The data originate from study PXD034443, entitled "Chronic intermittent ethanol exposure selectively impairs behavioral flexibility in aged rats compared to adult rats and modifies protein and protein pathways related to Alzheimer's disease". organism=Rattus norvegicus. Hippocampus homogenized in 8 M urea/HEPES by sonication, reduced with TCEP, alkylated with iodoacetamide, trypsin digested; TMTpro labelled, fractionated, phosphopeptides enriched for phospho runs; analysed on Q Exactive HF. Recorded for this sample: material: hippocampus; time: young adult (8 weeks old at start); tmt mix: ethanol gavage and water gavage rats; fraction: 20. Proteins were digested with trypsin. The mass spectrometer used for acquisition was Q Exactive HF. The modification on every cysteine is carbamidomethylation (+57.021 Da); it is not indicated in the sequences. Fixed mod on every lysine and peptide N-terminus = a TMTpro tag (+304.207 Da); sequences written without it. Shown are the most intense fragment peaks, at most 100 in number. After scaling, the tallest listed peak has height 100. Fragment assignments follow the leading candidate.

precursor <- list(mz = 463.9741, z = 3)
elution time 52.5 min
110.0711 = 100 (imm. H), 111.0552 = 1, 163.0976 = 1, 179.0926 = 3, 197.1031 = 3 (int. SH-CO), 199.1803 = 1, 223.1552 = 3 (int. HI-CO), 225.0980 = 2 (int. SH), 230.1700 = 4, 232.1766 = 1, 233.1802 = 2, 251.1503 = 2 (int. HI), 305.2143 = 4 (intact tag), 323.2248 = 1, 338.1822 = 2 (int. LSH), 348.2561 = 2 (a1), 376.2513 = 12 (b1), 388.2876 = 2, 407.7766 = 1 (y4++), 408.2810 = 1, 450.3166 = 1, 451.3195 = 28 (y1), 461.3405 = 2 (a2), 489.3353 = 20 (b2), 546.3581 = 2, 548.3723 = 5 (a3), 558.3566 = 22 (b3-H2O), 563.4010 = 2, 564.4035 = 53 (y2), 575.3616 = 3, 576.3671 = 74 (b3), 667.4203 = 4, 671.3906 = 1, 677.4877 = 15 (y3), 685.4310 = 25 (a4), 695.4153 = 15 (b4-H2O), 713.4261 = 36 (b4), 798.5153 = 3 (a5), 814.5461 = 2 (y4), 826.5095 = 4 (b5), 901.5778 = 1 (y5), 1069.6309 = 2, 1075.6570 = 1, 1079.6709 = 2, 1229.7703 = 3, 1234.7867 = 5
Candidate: ALSHILK [0.99]
Chemical formula: C52[13C]14H114N12[15N]4O15
Error: +0.3 ppm
Share of listed intensity explained: 91%
Cleavages seen: 6 of 6
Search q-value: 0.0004